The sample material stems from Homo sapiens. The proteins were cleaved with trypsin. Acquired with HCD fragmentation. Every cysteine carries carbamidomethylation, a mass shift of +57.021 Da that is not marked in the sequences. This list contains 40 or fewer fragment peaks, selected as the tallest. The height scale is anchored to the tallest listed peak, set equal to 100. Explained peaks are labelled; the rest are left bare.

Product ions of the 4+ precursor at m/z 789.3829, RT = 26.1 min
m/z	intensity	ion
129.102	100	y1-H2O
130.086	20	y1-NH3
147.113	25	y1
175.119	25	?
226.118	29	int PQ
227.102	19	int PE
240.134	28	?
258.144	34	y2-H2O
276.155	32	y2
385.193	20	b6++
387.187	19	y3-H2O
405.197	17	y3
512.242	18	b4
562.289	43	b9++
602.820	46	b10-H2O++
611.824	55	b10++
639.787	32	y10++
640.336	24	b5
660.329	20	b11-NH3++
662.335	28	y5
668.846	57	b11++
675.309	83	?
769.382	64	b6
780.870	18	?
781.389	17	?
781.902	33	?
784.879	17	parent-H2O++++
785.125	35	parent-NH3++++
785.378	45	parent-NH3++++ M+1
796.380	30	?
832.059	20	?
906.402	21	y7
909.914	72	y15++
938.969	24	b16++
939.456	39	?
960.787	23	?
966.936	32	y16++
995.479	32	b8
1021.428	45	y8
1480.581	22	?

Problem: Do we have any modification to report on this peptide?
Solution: Modifications to report: none.

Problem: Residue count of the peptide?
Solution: It has 26 residues.

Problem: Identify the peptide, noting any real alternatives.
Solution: RPEEKEPEKVNPQISDEKDEDEKEEK
Estimated probability: 99%
Could also be: nothing close

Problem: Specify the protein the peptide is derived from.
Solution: DNA (cytosine-5)-methyltransferase 1 (DNMT1, P26358), residues 298 to 323.

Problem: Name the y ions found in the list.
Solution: y1, y2, y3, y5, y7, y8, y10, y15 and y16.